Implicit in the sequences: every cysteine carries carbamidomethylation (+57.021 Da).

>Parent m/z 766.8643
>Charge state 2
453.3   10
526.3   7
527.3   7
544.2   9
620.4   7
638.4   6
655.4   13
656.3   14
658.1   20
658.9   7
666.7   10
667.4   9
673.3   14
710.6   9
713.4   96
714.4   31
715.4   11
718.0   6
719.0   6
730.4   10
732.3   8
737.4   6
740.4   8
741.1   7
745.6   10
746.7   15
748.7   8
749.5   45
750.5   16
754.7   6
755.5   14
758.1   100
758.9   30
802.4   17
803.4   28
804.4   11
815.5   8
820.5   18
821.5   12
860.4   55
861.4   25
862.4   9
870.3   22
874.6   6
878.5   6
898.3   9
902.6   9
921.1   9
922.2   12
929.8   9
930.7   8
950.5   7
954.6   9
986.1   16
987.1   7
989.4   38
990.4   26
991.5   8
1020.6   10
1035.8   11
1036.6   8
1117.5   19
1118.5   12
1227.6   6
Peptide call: LSNTQEFPYFMR
Certainty: 99%
Could also be: -
Mods: none
Formula: C70H101N17O20S
Monoisotopic mass: 1531.7129 Da
Precursor error: +0.7 ppm
Intensity explained: 56%
Marked peaks:
453.3	y3
526.3	b5-H2O
527.3	b5-NH3
544.2	b5
655.4	b6-H2O
656.3	b6-NH3
673.3	b6
710.6	y11++
713.4	y5
714.4	y5 isotope
758.1	parent-H2O++
802.4	b7-H2O
803.4	b7-NH3
804.4	b7-NH3 isotope
820.5	b7
821.5	b7 isotope
860.4	y6
861.4	y6 isotope
989.4	y7
990.4	y7 isotope
1117.5	y8
1118.5	y8 isotope
1227.6	b10

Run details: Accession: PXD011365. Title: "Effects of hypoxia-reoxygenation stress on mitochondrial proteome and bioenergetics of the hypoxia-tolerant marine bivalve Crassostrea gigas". The sample under study is from Magallana gigas. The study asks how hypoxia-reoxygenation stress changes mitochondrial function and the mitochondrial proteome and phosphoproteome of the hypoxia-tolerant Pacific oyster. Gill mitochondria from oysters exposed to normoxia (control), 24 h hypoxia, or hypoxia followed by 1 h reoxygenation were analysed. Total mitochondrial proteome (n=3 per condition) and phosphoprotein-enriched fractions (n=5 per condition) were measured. Sample conditions: material: gill mitochondria; extract: phosphoprotein-enriched mitochondrial proteins. Proteins were cut into peptides with trypsin. Fragments were measured at unit resolution, so match them within 0.5 m/z.